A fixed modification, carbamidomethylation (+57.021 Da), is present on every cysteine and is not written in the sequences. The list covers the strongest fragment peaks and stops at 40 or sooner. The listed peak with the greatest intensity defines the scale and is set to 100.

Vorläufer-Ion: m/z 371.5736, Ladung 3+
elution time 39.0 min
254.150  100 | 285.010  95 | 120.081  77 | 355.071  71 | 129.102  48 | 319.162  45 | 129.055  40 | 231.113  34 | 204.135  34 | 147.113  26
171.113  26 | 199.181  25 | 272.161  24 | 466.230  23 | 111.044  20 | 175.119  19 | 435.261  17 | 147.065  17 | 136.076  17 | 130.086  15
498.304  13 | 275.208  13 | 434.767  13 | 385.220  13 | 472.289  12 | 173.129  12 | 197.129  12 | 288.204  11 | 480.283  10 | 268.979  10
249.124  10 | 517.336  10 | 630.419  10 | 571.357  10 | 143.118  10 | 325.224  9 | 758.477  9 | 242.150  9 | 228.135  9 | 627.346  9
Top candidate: LLQQLEIKK
ID confidence: probable
Modifications: none
Chemical formula: C51H93N13O14
Theoretical neutral mass: 1111.6965 Da
Backbone bonds with an ion: 5 of 8
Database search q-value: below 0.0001
Protein: Protein regulator of cytokinesis 1 isoform X1 (Prc1, A0A9J7FMG0)
Residues: 221-229
Protein's organism: Cricetulus griseus
Order taken from the database: L1-Q3, E6-I7
Peak identities: 129.102 is y1-H2O; 147.113 is y1; 199.181 is a2; 435.261 is y7-NH3^2; 130.086 is y1-NH3; 275.208 is y2; 434.767 is y7-H2O^2; 517.336 is y4; 630.419 is y5; 758.477 is y6

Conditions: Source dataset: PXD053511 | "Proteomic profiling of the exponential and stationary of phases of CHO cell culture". The sample comes from Cricetulus griseus. Recorded for this sample: strain: CHO-K1GS (non-antibody producing); material: cell pellet; medium: CD FortiCHO with 4 mM L-glutamine; treatment: cycloheximide before harvest; dose: 100 µg/ml for 5 min; time: 96 h (exponential phase). Digest: trypsin. For these measurements the instrument was Orbitrap Eclipse and fragmentation was done by HCD.